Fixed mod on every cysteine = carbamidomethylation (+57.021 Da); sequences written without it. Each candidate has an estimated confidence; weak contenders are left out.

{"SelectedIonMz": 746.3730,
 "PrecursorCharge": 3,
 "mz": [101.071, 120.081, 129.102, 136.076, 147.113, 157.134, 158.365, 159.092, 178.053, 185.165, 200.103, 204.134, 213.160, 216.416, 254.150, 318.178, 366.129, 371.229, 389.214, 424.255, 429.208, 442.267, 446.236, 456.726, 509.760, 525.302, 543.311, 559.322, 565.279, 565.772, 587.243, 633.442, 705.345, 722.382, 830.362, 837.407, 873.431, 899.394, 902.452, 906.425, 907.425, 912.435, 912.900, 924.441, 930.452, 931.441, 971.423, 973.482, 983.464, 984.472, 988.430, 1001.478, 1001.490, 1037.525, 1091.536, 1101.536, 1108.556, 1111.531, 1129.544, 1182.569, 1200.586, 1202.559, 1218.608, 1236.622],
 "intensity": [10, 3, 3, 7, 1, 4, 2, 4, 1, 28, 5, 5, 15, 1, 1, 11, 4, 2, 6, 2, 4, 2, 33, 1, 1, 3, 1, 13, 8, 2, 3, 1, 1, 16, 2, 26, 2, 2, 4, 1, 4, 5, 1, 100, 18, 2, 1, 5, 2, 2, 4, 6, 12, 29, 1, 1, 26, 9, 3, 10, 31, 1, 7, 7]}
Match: VIGTATSENGAQAISDYLGANGK 0.99
Mods: none | Molecular formula: C94H153N27O36 | Monoisotopic mass: 2236.0972 Da | Error: +0.0 ppm | Explained intensity: 88% | Bond coverage: 19 of 22 | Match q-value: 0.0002 | From protein: 3-oxoacyl-[acyl-carrier-protein] reductase FabG (fabG, P0AEK2)
Peaks accounted for:
mz,ion
101.07,immonium Q
129.10,y1-H2O
136.08,immonium Y
147.11,y1
185.17,a2
200.10,int(AQ)
204.13,y2
213.16,b2
318.18,y3
366.13,int(SDY)
371.23,b4
389.21,y4
424.26,b5-H2O
429.21,y5-NH3
442.27,b5
446.24,y5
525.30,b6-H2O
543.31,b6
559.32,y6
722.38,y7
837.41,y8
873.43,b9
902.45,a10
906.43,y9-H2O
912.44,b10-H2O
924.44,y9
930.45,b10
984.47,y20²⁺
1001.49,b11
1037.53,y10
1091.54,y11-NH3
1108.56,y11
1111.53,b12-H2O
1129.54,b12
1182.57,b13-H2O
1200.59,b13
1218.61,y12-H2O
1236.62,y12

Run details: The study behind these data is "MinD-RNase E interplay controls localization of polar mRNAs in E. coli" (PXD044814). Sample source (organism): Escherichia coli. Sample conditions: strain: chi1488 (minicell-producing); material: minicells (cell poles); extract: anti-GFP pull-down of MS2-GFP-bound RNA, on-bead tryptic digest. enzyme=trypsin. These spectra were measured on Q Exactive Plus. Fragments with a clear isotope pattern were recalculated as singly charged ions.